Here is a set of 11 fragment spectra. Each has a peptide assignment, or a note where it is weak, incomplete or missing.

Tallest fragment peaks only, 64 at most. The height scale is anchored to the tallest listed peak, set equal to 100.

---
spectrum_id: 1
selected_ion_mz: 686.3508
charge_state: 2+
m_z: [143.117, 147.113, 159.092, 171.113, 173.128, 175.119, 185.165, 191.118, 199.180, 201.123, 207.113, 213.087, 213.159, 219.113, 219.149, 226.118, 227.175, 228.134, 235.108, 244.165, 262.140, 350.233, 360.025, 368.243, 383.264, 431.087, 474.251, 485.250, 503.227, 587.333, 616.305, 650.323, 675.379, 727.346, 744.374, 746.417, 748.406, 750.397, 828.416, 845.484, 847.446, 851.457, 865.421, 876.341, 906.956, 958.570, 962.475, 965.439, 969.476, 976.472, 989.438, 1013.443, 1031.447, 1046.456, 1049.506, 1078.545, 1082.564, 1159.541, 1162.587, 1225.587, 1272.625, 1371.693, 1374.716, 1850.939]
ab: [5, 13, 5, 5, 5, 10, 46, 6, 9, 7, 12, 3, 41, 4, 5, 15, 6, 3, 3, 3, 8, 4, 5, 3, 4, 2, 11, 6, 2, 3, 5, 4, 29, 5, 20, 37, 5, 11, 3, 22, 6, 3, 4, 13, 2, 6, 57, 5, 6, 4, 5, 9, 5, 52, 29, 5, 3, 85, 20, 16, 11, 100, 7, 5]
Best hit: VIIGLAFDC[Carbamidomethyl]VDK with a sodium ion in place of a proton (+21.982 Da); the site is not settled
Estimated probability: 0.90
Annotated peaks: 1371.69 parent; 1159.54 y10; 1046.46 y9; 185.17 a2; 213.16 b2; 1225.59 b11; 147.11 y1; 1272.63 y11; 262.14 y2; 989.44 y8; 383.26 b4; 851.46 b8; 503.23 y4-H2O

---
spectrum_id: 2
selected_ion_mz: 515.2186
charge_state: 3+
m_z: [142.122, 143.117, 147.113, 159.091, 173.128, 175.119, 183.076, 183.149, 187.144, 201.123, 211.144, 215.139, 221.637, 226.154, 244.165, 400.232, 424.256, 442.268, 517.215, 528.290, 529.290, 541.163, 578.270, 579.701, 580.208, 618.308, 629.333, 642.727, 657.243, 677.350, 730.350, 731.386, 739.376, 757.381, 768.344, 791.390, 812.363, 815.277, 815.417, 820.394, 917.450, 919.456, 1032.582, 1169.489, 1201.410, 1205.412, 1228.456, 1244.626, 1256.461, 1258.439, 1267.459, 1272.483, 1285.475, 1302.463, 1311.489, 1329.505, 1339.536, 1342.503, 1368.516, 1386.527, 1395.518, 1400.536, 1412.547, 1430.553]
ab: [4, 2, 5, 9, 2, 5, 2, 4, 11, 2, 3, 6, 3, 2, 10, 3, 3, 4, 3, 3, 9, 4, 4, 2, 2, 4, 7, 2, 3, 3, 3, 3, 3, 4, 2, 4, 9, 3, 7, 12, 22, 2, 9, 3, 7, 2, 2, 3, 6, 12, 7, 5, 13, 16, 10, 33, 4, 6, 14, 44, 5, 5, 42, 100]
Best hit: ITC[Carbamidomethyl]TEEGWSPTPK with a calcium ion in place of two protons (+37.947 Da); the site is not settled
Estimated probability: 0.90
Annotated peaks: 1430.55 y12; 1412.55 y12-H2O; 1329.51 y11; 187.14 a2; 244.17 y2; 1311.49 y11-H2O; 159.09 immonium W; 215.14 b2; 147.11 y1; 442.27 y4; 424.26 y4-H2O; 221.64 y4 2+; 226.15 y2-H2O

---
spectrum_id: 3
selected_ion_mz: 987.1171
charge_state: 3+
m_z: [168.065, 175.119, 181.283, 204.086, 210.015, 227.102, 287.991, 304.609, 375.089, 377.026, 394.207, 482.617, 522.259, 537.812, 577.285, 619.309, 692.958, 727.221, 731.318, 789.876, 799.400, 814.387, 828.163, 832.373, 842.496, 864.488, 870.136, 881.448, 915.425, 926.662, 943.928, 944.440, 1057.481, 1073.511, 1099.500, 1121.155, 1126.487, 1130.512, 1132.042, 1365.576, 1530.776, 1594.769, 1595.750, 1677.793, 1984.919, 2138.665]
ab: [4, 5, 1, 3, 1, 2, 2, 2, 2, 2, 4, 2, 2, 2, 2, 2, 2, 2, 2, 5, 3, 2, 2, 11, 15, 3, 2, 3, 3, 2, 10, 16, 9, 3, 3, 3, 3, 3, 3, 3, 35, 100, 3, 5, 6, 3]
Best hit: SGASGPENFQVGSM[Oxidation]PPAQQQITSGQM[Oxidation]HR
Estimated probability: 0.35
Next best: something else 0.65
Annotated peaks: 1594.77 y14; 1530.78 y14-CH4SO; 832.37 y7; 1984.92 y18; 175.12 y1; 394.21 int PPAQ; 1365.58 b14; 1073.51 y9; 1130.51 y20 2+; 731.32 y6; 227.10 int PE

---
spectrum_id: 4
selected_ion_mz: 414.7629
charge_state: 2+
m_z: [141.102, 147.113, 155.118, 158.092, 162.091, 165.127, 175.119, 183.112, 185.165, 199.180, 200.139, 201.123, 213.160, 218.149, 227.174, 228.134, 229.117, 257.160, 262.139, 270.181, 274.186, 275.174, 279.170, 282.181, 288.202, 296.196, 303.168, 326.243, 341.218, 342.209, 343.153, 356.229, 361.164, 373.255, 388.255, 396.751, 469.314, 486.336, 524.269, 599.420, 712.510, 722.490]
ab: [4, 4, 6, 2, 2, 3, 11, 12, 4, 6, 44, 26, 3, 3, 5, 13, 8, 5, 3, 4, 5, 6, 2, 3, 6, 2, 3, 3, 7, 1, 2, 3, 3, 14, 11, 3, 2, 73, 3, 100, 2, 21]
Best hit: none found

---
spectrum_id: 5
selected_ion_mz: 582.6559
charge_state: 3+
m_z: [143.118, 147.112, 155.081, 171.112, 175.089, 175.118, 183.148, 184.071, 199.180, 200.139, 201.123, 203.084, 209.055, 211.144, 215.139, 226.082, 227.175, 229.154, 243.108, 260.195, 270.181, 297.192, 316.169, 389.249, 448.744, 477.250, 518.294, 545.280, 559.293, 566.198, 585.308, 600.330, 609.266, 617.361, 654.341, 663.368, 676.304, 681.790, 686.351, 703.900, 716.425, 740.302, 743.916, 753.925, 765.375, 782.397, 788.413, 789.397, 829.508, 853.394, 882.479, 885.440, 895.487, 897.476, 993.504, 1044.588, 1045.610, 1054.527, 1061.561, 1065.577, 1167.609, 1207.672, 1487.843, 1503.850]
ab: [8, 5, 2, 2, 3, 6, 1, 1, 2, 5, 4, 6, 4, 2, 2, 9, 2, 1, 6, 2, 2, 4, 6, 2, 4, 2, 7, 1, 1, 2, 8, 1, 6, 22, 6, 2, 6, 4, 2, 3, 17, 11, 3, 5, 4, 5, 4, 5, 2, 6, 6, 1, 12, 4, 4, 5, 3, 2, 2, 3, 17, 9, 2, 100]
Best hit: NQPGK[Methyl]YSQLVVETIR
Estimated probability: 0.85
Next best: something else 0.15
Matched intensity: 53%
Annotated peaks: 1503.85 y13; 617.36 y5; 716.43 y6; 1207.67 y10; 226.08 b2-NH3; 518.29 y4; 243.11 b2; 175.12 y1; 789.40 b7; 1044.59 y9; 200.14 int GK[Methyl]; 297.19 int PGK[Methyl]; 703.90 y12 2+; 743.92 y13-NH3 2+; 389.25 y3; 215.14 int TI; 155.08 int PG; 829.51 y7; 600.33 y5-NH3

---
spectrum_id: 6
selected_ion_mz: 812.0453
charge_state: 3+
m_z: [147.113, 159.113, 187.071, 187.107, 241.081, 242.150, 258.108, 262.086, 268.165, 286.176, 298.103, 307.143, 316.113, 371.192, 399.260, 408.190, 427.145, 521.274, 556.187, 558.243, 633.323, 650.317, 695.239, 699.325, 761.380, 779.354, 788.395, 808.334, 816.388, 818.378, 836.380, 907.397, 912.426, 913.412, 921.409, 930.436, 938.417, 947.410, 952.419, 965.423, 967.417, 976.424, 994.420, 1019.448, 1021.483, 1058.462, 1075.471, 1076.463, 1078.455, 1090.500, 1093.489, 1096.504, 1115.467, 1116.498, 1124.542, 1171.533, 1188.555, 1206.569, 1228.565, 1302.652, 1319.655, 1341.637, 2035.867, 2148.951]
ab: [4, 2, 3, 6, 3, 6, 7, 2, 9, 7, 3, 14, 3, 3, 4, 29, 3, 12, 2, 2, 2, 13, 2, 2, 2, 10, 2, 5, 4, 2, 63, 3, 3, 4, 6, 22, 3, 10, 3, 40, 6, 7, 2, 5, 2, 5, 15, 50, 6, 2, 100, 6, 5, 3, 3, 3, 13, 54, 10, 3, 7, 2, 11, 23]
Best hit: VSVLC[Carbamidomethyl]QENYLIQEGEEITC[Carbamidomethyl]K and a sodium ion in place of a proton (+21.982 Da), position not fixed by the fragments
Estimated probability: 0.90
Annotated peaks: 1093.49 b9; 836.38 y7; 1206.57 b10; 1076.46 b9-NH3; 408.19 y3; 2148.95 y17; 930.44 b8; 1075.47 b9-H2O; 307.14 y2; 650.32 y5; 1188.56 b10-H2O; 521.27 y4; 2035.87 y16; 779.35 y6; 268.17 b3-H2O; 258.11 int QE; 286.18 b3; 1319.66 b11; 242.15 int IQ; 187.11 b2; 1115.47 y9; 913.41 b8-NH3; 399.26 b4; 147.11 y1; 816.39 b7; 1302.65 b11-NH3; 912.43 b8-H2O; 187.07 int GE; 316.11 int GEE; 938.42 y15 2+; 298.10 int GEE-H2O; 788.40 a7; 159.11 a2; 558.24 y9 2+; 1341.64 y11; 262.09 int TC[Carbamidomethyl]; 818.38 y7-H2O

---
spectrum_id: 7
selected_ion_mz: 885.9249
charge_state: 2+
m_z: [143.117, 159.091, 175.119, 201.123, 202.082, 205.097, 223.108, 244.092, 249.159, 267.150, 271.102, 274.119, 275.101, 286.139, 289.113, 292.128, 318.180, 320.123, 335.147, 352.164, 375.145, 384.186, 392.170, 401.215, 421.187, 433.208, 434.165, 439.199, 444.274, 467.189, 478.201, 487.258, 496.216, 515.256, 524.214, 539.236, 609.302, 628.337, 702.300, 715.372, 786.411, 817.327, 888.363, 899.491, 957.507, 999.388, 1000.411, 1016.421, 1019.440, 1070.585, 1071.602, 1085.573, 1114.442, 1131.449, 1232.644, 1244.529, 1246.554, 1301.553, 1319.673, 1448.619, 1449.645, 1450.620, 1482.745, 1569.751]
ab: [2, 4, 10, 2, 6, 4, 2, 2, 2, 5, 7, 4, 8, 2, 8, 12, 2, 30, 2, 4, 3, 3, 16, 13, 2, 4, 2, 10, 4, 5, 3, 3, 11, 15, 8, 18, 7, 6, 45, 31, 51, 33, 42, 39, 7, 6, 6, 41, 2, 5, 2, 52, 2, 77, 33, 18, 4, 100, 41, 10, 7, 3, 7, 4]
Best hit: SNSYSFWLASLNPER
Estimated probability: 0.99
Matched intensity: 36%
Annotated peaks: 1085.57 y9; 786.41 y7; 1319.67 y11; 899.49 y8; 1232.64 y10; 715.37 y6; 515.26 y4; 401.22 y3; 175.12 y1; 289.11 b3; 1482.75 y12; 271.10 b3-H2O; 202.08 b2; 628.34 y5; 1569.75 y13; 159.09 immonium W; 384.19 y3-NH3; 421.19 int SFW; 434.17 b4-H2O

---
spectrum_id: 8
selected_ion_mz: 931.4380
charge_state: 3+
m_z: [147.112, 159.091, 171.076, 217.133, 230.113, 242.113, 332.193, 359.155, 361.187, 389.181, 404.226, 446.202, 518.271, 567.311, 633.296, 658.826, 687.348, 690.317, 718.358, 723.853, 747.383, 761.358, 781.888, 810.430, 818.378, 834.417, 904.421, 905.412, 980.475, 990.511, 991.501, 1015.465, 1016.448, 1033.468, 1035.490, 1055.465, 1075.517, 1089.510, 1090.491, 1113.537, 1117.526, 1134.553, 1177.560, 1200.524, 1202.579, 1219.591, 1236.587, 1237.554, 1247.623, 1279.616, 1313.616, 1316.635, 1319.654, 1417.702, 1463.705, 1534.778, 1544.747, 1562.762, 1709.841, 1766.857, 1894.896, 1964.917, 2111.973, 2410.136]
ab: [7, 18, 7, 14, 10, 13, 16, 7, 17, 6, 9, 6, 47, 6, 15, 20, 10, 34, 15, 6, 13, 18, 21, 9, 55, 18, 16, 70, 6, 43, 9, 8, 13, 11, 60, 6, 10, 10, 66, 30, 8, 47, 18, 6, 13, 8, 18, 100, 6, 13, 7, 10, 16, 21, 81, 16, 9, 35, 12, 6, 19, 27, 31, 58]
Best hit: TQEPLQLDC[Carbamidomethyl]DLC[Carbamidomethyl]AIVSNSGQMVGQK picked at isotope +1
Estimated probability: 0.99
Matched intensity: 16%
Annotated peaks: 1035.49 y10; 1134.55 y11; 834.42 y8; 332.19 y3; 747.38 y7; 230.11 b2; 810.43 b7; 1117.53 y11-NH3; 1313.62 b11; 359.16 b3; 147.11 y1; 1200.52 b10; 1247.62 y12

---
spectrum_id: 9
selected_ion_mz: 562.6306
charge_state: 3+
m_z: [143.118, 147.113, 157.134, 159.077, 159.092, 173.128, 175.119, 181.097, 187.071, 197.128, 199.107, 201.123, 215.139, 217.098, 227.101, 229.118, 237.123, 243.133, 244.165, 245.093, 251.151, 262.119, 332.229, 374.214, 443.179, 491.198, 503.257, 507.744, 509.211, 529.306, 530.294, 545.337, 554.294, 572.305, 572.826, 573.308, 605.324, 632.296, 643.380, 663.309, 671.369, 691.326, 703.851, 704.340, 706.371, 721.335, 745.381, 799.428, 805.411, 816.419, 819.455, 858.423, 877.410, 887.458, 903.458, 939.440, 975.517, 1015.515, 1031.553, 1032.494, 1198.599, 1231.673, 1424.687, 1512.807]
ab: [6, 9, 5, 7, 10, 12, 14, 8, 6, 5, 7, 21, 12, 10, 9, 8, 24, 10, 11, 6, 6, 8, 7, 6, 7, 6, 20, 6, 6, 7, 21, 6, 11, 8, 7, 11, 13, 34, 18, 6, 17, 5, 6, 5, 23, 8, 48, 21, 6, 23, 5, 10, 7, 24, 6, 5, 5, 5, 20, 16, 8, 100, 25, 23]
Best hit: QK[Methyl]AETVQAALEEAQR
Estimated probability: 0.65
Next best: QKAE[Methyl]TVQAALEEAQR 0.15; something else 0.20
The peaks do not settle the modification site.
Annotated peaks (best match): 745.38 y6; 632.30 y5; 887.46 y8; 816.42 y7; 799.43 b7; 503.26 y4; 643.38 a6; 671.37 b6; 175.12 y1; 554.29 b5-H2O; 572.31 b5; 1198.60 y11-NH3; 374.21 y3; 1015.52 y9

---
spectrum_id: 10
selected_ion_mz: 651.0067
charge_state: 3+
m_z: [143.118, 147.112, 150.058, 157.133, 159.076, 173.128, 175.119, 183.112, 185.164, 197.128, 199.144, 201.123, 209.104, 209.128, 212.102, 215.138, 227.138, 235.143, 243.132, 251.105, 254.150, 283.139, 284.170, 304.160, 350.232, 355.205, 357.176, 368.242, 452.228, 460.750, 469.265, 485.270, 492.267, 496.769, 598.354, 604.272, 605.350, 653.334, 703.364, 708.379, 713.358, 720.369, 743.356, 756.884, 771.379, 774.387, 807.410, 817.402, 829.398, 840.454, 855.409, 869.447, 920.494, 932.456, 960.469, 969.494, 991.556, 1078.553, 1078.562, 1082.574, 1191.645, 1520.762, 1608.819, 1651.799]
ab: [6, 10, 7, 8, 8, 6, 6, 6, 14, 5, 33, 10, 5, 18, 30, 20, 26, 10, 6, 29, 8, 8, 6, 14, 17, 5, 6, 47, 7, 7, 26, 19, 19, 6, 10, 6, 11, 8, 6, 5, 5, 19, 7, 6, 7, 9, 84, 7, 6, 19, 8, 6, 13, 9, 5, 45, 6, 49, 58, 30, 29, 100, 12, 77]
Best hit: GLTEALAQSSASLNSTRDK picked at isotope +2
Estimated probability: 0.35
Next best: something else 0.65
Annotated peaks: 1078.55 y10; 720.37 y6; 920.49 y8; 147.11 y1; 254.15 b3-H2O; 460.75 y8 2+; 452.23 y8-NH3 2+; 143.12 a2

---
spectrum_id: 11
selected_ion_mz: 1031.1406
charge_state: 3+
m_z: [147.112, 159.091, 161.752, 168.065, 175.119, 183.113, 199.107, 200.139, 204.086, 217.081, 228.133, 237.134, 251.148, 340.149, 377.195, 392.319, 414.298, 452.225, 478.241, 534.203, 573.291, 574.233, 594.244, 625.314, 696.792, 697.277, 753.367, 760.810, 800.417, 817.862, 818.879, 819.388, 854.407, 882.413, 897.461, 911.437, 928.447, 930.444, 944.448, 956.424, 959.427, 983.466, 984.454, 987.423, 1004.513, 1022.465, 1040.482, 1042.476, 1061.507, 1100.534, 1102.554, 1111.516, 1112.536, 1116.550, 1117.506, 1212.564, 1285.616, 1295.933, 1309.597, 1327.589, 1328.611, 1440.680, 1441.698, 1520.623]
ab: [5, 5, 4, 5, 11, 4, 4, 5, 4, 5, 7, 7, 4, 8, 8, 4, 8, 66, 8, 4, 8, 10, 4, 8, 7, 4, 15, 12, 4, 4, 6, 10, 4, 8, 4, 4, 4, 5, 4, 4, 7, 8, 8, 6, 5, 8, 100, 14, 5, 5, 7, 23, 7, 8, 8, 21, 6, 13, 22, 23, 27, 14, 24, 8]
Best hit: QVEVDC[Carbamidomethyl]QQC[Carbamidomethyl]M[Oxidation]LEILDTAGTEQFTAMR picked at isotope +2
Estimated probability: 0.90
Matched intensity: 46%
Annotated peaks: 1040.48 y9; 1111.52 y10; 1327.59 y12; 1309.60 y12-H2O; 1212.56 y11; 753.37 y6; 1440.68 y13; 175.12 y1; 478.24 y4; 340.15 b3-NH3; 625.31 y5; 882.41 y7; 983.47 y8; 1022.47 y9-H2O; 377.20 y3; 228.13 b2; 959.43 a8; 987.42 b8; 200.14 a2; 217.08 int DT

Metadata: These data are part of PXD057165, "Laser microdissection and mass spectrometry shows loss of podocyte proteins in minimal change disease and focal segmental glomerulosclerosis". Organism(s): Homo sapiens. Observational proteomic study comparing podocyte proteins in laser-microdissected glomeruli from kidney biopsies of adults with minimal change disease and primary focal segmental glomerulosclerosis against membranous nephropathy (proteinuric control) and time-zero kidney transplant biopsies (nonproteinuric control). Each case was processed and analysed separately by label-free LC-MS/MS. FFPE kidney sections on PEN slides, deparaffinized; glomeruli laser-microdissected; proteins extracted by heating at 98°C in Tris/zwittergent, reduced with TCEP, alkylated with iodoacetamide, digested with trypsin/LysC; label-free LC-MS/MS on Q Exactive. Peptides were produced with trypsin as the protease. Instrument used: Q Exactive.